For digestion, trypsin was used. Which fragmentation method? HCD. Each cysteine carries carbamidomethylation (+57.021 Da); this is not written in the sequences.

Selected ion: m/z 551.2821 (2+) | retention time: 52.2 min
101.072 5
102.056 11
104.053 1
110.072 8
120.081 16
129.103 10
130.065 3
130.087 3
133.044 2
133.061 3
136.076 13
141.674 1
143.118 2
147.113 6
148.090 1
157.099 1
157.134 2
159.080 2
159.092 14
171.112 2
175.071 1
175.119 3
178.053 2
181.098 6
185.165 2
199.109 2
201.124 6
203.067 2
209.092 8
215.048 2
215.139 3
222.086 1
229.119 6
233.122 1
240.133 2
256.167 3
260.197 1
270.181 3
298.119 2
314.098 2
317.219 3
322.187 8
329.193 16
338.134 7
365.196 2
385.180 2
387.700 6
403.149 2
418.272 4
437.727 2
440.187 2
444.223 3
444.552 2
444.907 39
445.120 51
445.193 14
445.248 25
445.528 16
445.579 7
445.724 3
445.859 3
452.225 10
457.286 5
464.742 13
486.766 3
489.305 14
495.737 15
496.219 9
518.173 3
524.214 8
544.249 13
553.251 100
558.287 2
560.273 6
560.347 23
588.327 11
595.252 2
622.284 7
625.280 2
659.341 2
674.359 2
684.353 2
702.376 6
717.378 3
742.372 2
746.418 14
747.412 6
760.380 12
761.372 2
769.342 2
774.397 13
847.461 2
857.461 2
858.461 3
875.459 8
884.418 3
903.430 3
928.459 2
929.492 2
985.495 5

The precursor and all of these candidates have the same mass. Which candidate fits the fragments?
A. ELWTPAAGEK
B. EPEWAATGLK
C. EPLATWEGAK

B

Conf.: firm
Assigned peaks:
* 102.056 = a1
* 129.103 = y1-18
* 130.087 = y1-17
* 147.113 = y1
* 159.092 = Imm-W
* 199.109 = a2
* 209.092 = b2-18
* 260.197 = y2
* 317.219 = y3
* 338.134 = b3-18
* 365.196 = y7-17^2
* 418.272 = y4
* 486.766 = y9^2
* 489.305 = y5
* 524.214 = b4-18
* 560.347 = y6
* 595.252 = b5-18
* 746.418 = y7
* 857.461 = y8-18
* 875.459 = y8